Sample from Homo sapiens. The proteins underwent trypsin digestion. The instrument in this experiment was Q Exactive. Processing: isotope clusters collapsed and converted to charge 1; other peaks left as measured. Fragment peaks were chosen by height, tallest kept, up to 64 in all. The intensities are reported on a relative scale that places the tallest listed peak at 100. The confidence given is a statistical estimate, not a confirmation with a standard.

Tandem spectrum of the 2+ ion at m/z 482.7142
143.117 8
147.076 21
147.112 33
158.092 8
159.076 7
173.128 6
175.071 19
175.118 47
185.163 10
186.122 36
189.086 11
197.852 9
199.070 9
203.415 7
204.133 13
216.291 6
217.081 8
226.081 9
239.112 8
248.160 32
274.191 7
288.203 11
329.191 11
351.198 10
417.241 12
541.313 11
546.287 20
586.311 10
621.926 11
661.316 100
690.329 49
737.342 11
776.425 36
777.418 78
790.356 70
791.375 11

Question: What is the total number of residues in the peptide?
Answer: 8 amino acid residues.

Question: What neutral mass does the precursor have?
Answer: Mass (neutral) 963.414 Da, computed as (m/z − 1.00728) × 2.

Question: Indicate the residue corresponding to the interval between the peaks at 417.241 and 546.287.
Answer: Between the peaks lies a gap of 129.046, matching glutamate (E), for which the residue mass is 129.043.

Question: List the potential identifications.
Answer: SSEDEELR
ID confidence: near certain

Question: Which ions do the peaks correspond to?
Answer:
147.08	a2
158.09	y1-NH3
175.07	b2
175.12	y1
189.09	int(SE-CO)
199.07	int(SE-H2O)
217.08	int(SE)
288.20	y2
417.24	y3
546.29	y4
661.32	y5
790.36	y6